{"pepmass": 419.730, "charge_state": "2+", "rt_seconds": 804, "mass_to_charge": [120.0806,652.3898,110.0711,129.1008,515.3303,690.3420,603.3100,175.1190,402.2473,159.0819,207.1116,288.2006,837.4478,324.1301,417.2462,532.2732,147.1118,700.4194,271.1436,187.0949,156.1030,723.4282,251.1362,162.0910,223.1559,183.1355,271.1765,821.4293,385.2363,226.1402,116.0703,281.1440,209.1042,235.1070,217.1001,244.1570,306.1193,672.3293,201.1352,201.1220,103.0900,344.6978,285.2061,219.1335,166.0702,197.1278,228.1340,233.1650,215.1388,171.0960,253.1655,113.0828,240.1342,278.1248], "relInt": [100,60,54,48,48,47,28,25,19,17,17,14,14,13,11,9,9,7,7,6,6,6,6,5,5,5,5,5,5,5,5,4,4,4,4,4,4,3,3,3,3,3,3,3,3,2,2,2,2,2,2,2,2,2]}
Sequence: DAHLNLR (confidence 99%)
PTMs: none | Elemental formula: C35H59N13O11 | Share of listed intensity explained: 37% | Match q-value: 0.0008 | Observed mass: 837.445 Da | Cleavage: one end was not made by the enzyme | Stretches of unproven order: none
Labelled peaks:
652.3898  y5
110.0711  H immonium
515.3303  y4
175.1190  y1
402.2473  y3
288.2006  y2
324.1301  b3
723.4282  y6
271.1765  y2-NH3
306.1193  b3-H2O

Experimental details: Enzymatic digestion was performed using trypsin.